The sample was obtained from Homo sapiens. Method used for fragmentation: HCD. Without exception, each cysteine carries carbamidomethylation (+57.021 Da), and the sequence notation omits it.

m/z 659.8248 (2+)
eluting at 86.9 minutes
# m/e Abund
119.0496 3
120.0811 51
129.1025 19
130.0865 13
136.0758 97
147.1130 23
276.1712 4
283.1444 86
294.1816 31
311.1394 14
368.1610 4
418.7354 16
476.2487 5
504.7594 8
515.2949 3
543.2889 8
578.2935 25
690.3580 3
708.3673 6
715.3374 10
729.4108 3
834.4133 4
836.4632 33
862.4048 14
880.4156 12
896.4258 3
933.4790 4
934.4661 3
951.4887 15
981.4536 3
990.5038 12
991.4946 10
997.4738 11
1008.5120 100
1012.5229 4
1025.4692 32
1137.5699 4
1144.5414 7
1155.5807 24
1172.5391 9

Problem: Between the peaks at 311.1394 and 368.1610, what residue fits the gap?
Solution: A gap of 57.0216 fits glycine (G), residue mass 57.0215.

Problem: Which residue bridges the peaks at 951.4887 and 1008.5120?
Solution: The peaks are 57.0233 apart, matching glycine (G) with residue mass 57.0215.

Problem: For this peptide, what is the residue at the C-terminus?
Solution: K = lysine.

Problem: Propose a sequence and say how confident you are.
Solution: YFGN[Deamidated]GRVTEFK - 0.99

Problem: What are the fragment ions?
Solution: [(147.1130, "y1 +K"), (294.1816, "y2 +F"), (836.4632, "y7"), (418.7354, "y7++"), (951.4887, "y8 +N[Deamidated]"), (476.2487, "y8++"), (1008.5120, "y9 +G"), (504.7594, "y9++"), (1155.5807, "y10 +F"), (578.2935, "y10++"), (311.1394, "b2 +YF"), (368.1610, "b3 +G"), (896.4258, "b8"), (1025.4692, "b9 +E"), (1172.5391, "b10 +F"), (129.1025, "y1-H2O"), (130.0865, "y1-NH3"), (276.1712, "y2-H2O"), (933.4790, "y8-H2O"), (934.4661, "y8-NH3"), (990.5038, "y9-H2O"), (991.4946, "y9-NH3"), (1137.5699, "y10-H2O"), (283.1444, "a2"), (997.4738, "a9"), (1144.5414, "a10"), (120.0811, "imm F"), (136.0758, "imm Y")]

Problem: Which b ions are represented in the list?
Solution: b2, b3, b8, b9 and b10.

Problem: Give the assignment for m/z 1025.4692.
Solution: m/z 1025.4692 corresponds to b9, i.e. the first 9 residues (YFGNGRVTE), charge 1+.

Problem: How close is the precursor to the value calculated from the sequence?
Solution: Using the theoretical m/z of 659.8250, one obtains an error of -0.2 ppm.